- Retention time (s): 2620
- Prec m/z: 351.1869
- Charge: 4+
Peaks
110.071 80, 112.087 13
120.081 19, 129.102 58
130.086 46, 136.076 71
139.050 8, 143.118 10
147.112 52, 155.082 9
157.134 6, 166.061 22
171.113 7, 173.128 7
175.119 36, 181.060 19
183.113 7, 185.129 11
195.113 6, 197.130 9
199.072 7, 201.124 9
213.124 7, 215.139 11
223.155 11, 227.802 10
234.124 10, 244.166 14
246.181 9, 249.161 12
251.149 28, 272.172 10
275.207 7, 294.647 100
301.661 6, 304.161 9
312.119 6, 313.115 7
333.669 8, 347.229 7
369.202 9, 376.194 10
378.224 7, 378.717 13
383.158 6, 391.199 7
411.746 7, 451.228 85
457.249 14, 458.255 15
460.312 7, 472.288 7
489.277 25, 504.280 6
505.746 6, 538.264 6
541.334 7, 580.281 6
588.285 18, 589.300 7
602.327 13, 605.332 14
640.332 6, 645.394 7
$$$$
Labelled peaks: 147.112: y1, 246.181: y2, 197.130: b2, 457.249: b4, 129.102: y1-H2O, 130.086: y1-NH3
Peptide: VPM[+15.9949]ITPDLESGVK (90%)
Formula: C61H104N14O21S
Calculated mass: 1400.7221 Da
Share of listed intensity explained: 17%
Bonds covered: 4 of 12
Protein match: Plexin-A2 (Plxna2, P70207)
Location: 1638-1650
Organism: Mus musculus
Observed mass: 1400.718 Da

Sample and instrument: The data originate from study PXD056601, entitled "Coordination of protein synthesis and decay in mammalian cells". Organism(s): Mus musculus. Protein cleavage by trypsin. Spectra from Orbitrap Exploris 480, fragmentation method HCD.